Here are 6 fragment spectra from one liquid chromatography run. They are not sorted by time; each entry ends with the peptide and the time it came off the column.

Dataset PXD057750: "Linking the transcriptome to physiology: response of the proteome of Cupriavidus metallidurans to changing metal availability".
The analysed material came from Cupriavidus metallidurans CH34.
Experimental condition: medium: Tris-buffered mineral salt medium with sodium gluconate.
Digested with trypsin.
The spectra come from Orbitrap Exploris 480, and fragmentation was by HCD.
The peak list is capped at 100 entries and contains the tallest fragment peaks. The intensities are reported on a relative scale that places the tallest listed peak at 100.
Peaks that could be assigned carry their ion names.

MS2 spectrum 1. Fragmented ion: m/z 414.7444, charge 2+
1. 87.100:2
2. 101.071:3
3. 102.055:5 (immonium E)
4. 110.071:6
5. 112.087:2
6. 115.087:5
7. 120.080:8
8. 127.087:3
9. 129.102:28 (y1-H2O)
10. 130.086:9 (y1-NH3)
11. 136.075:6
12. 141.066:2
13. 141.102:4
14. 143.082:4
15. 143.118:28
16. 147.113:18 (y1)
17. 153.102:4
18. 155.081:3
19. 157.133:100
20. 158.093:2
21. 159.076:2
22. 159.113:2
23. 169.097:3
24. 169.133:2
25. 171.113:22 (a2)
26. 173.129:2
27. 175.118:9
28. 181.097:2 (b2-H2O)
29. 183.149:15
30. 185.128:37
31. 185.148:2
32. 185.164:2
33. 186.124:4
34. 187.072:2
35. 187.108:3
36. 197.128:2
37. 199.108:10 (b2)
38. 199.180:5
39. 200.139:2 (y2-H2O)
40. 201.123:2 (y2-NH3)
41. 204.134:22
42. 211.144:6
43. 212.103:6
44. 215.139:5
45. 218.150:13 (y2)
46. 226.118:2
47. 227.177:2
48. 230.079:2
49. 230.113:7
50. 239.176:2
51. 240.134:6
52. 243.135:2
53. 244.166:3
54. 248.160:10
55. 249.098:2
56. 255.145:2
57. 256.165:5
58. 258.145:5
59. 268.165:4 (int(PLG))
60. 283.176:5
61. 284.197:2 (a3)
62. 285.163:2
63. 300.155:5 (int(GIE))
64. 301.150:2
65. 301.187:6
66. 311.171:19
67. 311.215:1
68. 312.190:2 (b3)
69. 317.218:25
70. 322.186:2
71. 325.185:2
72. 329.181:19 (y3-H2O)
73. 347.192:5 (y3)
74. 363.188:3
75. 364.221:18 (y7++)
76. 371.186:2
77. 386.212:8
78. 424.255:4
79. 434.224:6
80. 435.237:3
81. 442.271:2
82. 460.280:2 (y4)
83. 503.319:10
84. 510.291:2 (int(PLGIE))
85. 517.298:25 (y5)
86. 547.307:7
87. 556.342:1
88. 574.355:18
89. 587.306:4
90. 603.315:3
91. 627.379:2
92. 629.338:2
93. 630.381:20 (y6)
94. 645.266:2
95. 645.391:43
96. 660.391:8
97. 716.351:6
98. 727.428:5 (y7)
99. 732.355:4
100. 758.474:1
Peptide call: TPLGIEAK
Confidence: confident
Recorded at 41.9 min

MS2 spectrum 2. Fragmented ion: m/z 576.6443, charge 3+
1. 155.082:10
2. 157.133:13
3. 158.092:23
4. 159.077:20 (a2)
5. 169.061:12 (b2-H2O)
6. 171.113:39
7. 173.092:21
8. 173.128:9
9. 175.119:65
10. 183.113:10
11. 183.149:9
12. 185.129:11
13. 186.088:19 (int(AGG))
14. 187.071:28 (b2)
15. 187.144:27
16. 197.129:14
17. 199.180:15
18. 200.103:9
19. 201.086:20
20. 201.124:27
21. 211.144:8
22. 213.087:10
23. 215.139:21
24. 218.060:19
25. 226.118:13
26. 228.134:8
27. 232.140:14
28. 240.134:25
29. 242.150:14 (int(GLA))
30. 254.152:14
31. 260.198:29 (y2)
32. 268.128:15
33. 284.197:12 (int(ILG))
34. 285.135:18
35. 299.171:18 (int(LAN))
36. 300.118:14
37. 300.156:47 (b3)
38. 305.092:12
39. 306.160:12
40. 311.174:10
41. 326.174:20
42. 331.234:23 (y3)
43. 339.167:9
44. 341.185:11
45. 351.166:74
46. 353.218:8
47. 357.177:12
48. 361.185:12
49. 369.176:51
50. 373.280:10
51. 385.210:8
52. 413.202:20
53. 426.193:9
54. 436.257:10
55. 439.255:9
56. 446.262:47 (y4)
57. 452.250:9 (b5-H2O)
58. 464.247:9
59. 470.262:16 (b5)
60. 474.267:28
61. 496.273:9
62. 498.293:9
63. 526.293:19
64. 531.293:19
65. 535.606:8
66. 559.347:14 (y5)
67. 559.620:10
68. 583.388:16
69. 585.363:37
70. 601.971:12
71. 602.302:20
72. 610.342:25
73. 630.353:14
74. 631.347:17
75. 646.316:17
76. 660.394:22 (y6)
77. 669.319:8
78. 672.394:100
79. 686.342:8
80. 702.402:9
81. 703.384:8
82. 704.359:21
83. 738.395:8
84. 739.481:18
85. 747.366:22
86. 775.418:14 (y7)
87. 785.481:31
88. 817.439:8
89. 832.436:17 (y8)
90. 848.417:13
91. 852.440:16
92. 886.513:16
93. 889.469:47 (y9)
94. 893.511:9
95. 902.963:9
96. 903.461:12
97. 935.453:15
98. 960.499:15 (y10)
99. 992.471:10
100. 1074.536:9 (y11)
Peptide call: ADILGLANAGGDTIN[+0.9840]AIK
Confidence: confident
Recorded at 105.0 min

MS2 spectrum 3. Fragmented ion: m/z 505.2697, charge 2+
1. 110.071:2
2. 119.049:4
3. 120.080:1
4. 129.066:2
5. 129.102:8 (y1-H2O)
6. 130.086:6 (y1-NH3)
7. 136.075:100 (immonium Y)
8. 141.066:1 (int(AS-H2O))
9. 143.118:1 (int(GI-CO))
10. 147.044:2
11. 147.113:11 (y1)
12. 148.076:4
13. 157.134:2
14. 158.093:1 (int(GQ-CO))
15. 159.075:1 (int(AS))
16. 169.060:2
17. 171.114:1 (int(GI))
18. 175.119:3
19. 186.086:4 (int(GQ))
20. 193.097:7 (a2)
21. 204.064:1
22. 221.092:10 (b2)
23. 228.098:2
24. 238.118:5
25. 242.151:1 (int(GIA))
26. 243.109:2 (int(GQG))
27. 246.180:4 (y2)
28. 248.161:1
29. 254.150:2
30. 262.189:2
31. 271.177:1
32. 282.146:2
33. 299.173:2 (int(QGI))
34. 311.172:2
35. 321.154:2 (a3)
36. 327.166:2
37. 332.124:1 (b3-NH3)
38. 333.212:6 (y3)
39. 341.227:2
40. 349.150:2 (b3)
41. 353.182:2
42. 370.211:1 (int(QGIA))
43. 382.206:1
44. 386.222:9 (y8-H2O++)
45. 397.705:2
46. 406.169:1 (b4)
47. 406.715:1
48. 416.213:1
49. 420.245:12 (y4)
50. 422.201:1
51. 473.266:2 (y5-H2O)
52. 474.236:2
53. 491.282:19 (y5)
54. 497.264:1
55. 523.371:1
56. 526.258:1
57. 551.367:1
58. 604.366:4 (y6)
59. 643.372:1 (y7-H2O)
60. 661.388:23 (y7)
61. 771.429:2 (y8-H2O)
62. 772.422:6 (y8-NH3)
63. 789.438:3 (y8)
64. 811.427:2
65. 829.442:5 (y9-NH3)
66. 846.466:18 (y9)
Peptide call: YGQGIASSVK
Confidence: confident
Recorded at 54.3 min

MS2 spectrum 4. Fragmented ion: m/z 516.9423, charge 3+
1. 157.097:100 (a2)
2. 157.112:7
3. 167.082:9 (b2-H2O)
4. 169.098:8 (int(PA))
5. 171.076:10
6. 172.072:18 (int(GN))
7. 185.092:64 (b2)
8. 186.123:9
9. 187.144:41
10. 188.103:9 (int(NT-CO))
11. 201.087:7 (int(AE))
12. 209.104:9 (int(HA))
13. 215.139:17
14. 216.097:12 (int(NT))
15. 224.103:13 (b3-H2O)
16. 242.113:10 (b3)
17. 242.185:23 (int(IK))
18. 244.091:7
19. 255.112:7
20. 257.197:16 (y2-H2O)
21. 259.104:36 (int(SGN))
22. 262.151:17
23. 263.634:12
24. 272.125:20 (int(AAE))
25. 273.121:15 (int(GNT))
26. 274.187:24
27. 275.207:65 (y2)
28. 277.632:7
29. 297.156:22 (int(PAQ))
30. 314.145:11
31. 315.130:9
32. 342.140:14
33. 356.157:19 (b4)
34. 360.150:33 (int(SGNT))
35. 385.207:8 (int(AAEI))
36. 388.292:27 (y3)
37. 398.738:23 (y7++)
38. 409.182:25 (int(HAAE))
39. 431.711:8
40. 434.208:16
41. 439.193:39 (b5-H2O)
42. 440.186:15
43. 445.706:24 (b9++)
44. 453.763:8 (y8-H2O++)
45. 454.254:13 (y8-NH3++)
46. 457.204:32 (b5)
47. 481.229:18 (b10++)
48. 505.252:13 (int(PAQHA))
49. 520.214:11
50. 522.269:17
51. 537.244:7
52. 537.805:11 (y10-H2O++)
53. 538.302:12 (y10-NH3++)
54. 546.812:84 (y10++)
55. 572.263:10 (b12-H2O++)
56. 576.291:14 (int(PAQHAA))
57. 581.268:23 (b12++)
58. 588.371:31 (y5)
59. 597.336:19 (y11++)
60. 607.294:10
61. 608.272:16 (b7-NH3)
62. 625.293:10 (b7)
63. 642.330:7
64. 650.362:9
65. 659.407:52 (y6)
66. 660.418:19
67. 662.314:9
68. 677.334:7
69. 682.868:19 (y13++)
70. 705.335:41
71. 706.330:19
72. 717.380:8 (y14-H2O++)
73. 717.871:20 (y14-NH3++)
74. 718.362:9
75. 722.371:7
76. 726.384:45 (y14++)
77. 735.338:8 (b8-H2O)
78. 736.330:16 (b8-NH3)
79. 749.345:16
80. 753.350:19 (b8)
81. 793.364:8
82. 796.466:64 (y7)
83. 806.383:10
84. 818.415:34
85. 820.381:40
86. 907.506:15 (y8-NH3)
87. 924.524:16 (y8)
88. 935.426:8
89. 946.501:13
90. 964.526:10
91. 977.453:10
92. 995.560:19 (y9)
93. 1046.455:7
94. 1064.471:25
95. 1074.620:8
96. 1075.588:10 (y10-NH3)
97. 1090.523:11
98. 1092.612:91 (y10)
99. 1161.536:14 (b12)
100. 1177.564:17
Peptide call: PSGNTPAQHAAEIKK
Confidence: confident
Recorded at 32.1 min

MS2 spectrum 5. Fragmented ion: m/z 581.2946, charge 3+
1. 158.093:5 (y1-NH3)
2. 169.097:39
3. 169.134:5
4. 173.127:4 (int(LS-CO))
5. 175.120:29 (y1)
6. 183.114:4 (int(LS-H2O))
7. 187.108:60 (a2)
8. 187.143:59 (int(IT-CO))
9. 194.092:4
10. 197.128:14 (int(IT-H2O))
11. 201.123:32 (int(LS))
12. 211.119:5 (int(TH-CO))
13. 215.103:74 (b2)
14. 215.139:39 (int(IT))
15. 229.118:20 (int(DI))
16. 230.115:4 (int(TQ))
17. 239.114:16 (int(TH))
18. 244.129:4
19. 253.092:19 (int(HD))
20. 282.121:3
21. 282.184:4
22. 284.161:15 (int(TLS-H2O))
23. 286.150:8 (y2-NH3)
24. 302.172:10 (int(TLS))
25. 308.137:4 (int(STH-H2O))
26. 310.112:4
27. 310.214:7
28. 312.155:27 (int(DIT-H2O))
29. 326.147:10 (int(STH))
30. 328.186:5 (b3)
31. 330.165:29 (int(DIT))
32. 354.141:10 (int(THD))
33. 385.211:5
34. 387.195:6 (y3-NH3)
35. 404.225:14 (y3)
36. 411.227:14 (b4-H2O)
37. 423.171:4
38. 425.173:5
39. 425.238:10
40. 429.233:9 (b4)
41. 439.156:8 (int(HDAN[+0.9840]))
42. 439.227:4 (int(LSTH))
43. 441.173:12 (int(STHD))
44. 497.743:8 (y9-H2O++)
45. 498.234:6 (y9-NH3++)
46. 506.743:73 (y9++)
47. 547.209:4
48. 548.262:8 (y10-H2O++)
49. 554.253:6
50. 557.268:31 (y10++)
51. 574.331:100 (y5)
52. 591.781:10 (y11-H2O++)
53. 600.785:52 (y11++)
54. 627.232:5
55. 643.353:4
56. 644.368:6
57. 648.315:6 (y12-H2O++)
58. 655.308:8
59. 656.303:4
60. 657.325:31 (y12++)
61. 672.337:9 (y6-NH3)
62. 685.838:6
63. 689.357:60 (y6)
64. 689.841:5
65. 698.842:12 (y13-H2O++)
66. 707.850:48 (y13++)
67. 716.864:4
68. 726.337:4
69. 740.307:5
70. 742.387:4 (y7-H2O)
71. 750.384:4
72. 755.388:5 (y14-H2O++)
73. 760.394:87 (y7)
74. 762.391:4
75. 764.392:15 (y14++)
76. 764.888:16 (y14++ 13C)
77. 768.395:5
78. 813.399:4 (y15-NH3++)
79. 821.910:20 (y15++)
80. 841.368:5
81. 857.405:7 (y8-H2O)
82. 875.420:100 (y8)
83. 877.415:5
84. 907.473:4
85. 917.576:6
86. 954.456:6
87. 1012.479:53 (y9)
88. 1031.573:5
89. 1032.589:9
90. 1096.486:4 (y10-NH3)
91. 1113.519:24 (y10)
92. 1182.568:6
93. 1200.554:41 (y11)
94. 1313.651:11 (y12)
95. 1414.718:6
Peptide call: VDITLSTHDAN[+0.9840]GLTQR
Confidence: confident
Recorded at 61.7 min

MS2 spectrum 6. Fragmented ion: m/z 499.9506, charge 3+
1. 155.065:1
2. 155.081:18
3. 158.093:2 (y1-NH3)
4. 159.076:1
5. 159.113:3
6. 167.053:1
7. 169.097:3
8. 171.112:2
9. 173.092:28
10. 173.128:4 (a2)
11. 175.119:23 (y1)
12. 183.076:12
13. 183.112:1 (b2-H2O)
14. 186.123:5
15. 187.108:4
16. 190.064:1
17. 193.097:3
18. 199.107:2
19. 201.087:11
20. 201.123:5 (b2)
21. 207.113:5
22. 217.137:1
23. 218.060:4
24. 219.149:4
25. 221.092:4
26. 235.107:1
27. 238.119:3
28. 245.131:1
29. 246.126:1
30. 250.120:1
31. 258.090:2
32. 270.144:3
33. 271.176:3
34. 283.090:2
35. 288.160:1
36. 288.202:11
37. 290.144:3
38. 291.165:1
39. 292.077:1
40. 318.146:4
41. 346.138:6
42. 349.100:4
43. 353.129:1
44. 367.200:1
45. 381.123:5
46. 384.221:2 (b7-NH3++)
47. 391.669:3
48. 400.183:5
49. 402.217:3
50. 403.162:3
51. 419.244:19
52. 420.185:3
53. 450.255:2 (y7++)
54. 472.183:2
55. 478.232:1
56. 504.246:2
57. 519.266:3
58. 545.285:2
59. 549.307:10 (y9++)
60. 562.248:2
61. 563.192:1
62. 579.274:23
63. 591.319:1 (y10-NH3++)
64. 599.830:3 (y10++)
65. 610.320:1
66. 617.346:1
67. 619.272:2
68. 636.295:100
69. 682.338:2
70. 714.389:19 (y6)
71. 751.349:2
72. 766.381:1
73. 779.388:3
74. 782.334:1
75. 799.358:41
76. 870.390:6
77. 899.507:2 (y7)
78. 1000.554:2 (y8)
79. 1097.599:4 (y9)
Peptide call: ISVTPTK[+57.0215]PLSNQR
Confidence: fairly confident
Recorded at 39.4 min